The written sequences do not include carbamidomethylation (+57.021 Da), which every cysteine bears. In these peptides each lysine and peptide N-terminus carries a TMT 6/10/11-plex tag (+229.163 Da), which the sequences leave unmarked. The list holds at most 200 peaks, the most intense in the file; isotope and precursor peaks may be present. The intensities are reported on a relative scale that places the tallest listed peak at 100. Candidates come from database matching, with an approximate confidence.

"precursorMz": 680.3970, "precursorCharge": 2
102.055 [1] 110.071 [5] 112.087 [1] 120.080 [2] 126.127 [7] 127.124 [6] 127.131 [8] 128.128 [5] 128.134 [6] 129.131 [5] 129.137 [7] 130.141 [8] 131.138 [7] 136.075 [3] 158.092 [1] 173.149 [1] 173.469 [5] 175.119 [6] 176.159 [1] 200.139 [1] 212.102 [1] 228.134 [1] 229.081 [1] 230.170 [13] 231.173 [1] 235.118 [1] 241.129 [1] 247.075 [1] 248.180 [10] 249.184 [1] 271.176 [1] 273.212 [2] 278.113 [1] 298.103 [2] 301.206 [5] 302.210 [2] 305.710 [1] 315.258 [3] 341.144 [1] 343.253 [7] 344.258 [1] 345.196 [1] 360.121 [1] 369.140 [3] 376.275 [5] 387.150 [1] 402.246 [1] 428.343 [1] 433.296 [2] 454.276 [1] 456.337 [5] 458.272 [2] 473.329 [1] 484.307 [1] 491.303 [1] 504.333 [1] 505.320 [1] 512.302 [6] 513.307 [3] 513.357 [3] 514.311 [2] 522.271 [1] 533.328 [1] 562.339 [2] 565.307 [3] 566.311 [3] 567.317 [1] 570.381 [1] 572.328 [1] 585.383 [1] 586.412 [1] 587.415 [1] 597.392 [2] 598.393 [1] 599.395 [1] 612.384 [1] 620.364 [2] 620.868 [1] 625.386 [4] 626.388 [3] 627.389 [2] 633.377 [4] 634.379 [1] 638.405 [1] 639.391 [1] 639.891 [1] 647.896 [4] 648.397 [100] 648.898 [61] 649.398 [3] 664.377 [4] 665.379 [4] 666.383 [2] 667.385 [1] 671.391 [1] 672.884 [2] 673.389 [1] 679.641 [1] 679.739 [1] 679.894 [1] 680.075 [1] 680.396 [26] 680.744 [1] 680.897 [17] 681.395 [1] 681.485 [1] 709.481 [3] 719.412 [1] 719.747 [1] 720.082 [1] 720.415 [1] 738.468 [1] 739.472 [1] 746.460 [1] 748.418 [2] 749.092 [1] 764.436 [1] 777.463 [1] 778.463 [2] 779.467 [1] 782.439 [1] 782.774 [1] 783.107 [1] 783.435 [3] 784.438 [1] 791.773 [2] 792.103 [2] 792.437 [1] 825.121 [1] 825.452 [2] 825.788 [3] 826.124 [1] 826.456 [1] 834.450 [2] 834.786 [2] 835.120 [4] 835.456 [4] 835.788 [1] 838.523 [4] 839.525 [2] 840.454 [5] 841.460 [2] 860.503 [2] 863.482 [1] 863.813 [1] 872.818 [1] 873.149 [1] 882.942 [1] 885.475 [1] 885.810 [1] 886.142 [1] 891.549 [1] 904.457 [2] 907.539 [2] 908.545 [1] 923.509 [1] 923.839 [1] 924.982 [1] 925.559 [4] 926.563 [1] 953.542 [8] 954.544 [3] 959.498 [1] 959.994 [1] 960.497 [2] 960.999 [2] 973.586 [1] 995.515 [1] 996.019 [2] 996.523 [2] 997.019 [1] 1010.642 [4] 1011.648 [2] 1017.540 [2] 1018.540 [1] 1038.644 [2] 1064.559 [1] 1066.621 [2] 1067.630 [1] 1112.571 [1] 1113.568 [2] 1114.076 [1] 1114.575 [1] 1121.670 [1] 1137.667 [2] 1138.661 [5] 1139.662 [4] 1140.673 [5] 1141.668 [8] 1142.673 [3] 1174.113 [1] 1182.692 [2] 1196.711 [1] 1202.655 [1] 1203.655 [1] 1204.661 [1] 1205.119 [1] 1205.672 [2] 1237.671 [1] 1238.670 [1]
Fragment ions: 648.397 [parent-64^2], 648.898 [parent-64^2 13C], 680.396 [parent^2], 680.897 [parent^2 13C], 230.170 [tag ion], 127.131 [tag reporter], 953.542 [y9-64], 130.141 [tag reporter], 129.137 [tag reporter], 126.127 [tag reporter], 343.253 [b1], 131.138 [tag reporter], 127.124 [tag reporter], 175.119 [y1], 128.134 [tag reporter], 840.454 [y8-64], 128.128 [tag reporter], 129.131 [tag reporter], 456.337 [b2], 925.559 [b7], 838.523 [b6], 1010.642 [a8], 954.544 [y9-64 13C], 315.258 [a1], 709.481 [b5], 783.435 [y7-64], 649.398 [parent-64^2 13C2], 513.357 [b3], 841.460 [y8-64 13C], 458.272 [y4-64], 1017.540 [y9], 907.539 [b7-18], 904.457 [y8], 1011.648 [a8 13C], 839.525 [b6 13C], 1038.644 [b8], 926.563 [b7 13C], 231.173 [tag ion 13C], 158.092 [y1-17], 671.391 [parent-18^2], 1121.670 [b9-64], 102.055 [imm. E], 522.271 [y4], 428.343 [a2], 681.485 [a5], 112.087 [imm. R-17], 344.258 [b1 13C], 784.438 [y7-64 13C], 681.395 [parent^2 13C2], 908.545 [b7-18 13C], 1018.540 [y9 13C]
First choice: LLGPVESIM[+15.9949]R
ID confidence: good
Competing matches: none
Modified residues: oxidation on M9
Monoisotopic mass: 1358.7795 Da
Mass error: -0.0 ppm
Cleavages seen: 8 of 9
Protein match: cAMP-dependent protein kinase regulatory subunit (CTHT_0052350, G0SDM9)
Residues whose order the peaks leave open: P4-V5

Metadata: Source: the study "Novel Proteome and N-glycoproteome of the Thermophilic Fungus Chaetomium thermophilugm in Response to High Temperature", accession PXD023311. This sample is of Thermochaetoides thermophila origin. Experimental condition: strain: CGMCC 3.17990; material: mycelium; medium: CCM medium; time: 3 days growth; temperature: 30, 50 and 55 °C mixed in one TMT set; fraction: 3. Proteolysis was carried out with trypsin. Fragmentation by HCD; spectra measured on Q Exactive Plus.